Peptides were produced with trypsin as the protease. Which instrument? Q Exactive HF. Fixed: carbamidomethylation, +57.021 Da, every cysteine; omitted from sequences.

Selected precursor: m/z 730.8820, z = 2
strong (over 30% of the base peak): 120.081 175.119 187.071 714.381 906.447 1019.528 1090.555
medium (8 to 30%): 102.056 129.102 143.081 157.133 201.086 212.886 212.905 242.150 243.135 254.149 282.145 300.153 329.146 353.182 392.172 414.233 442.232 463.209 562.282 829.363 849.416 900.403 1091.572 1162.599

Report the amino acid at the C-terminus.
Arginine (R).

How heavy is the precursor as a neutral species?
1459.749 Da, the result of (m/z minus 1.00728) times 2.

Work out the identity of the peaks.
y9 at 906.447, y10 at 1019.528, y1 at 175.119, y11 at 1090.555, b2 at 187.071, b3 at 300.153, b4-H2O at 353.182, b5 at 442.232, int GIA at 242.150, a1 at 102.056, a5 at 414.233, y5 at 562.282, b3-H2O at 282.145, int AA at 143.081, y8 at 849.416, y4 at 463.209, y3 at 392.172

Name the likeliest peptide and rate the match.
EGIAAIGSSLVAGCR, probability 99%

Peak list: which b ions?
b2, b3 and b5.

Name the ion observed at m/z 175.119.
m/z 175.119 represents y1, namely the last residue (R), charge 1+.

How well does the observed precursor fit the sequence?
Computed m/z 730.8799, giving +2.8 ppm error.